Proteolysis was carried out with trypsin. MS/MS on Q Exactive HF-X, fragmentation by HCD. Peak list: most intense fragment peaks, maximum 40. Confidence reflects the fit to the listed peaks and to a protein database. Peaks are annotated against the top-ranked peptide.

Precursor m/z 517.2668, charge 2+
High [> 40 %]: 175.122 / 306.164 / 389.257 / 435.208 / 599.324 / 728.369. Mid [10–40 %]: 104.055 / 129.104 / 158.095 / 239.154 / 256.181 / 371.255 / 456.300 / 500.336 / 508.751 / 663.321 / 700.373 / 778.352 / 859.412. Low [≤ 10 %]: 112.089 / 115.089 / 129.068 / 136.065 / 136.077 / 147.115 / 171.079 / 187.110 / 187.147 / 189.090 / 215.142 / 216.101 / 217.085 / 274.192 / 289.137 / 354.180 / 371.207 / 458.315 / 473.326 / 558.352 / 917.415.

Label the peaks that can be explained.
104.055  imm M
112.089  imm R-NH3
158.095  y1-NH3
175.122  y1
239.154  b2-NH3
256.181  b2
289.137  y2-NH3
306.164  y2
354.180  b3-NH3
371.207  b3
435.208  y3
508.751  parent-NH3²⁺
599.324  b5
663.321  y5
700.373  a6
728.369  b6
778.352  y6
859.412  b7

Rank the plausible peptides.
VRDIDEMR
Certainty: secure

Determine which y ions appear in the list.
y1, y2, y3, y5 and y6.

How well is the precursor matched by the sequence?
The m/z should be 517.2584 in theory, so the error is +16.3 ppm.